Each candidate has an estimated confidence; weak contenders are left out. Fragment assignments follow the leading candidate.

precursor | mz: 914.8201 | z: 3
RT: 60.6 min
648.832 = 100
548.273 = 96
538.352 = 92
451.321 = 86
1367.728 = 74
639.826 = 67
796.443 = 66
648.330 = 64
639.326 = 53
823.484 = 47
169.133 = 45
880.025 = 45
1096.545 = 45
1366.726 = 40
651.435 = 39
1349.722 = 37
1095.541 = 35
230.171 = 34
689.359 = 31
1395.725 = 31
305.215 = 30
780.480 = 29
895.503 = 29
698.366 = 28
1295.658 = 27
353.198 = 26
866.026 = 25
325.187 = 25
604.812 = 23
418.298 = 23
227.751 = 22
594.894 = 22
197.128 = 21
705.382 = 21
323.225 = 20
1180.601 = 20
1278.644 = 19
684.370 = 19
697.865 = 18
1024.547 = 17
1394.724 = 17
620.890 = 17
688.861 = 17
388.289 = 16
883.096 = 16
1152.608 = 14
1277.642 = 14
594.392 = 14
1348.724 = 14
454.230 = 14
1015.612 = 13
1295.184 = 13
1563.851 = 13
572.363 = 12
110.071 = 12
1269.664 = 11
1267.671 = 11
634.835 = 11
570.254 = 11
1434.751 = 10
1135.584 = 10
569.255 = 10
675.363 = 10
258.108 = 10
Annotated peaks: 169.133 (VP-CO internal) | 197.128 (VP internal) | 258.108 (QE internal) | 305.215 (tag ion) | 325.187 (PVQ internal) | 353.198 (b3²⁺) | 451.321 (y1) | 454.230 (PVQE internal) | 538.352 (y2) | 548.273 (b6²⁺) | 569.255 (PVQED internal) | 604.812 (b7²⁺) | 639.326 (b8-H2O²⁺) | 639.826 (b8-NH3²⁺) | 648.330 (b8²⁺) | 648.832 (b8²⁺ iso1) | 651.435 (y3) | 688.861 (b9-H2O²⁺) | 689.359 (b9-NH3²⁺) | 697.865 (b9²⁺) | 698.366 (b9²⁺ iso1) | 705.382 (b3) | 780.480 (y4) | 895.503 (y5) | 1024.547 (y6) | 1095.541 (b6) | 1096.545 (b6 iso1) | 1135.584 (y7-NH3) | 1152.608 (y7) | 1277.642 (b8-H2O) | 1278.644 (b8-NH3) | 1295.658 (b8) | 1348.724 (y9) | 1366.726 (a9) | 1394.724 (b9)
Sequences that fit:
  [+304.2071]-REDFQDISVPVQEDELSK[+304.2071] 0.99
Modifications: a TMTpro tag on the N-terminus and a TMTpro tag on K18; Intensity explained: 65%; Cleavages seen: 12 of 17; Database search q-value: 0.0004; Organism: Homo sapiens; Order taken from the database: R1-D3, F4-D6, P10-V11

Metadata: Organism(s): Homo sapiens. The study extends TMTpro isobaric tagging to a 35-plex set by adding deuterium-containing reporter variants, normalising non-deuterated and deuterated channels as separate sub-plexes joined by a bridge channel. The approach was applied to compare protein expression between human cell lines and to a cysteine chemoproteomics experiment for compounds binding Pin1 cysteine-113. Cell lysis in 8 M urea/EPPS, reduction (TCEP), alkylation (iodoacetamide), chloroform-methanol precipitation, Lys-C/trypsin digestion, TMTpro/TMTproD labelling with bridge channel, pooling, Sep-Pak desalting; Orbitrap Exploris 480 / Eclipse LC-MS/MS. Sample conditions: material: cells. The enzyme used for digestion was trypsin. Dissociation method: HCD.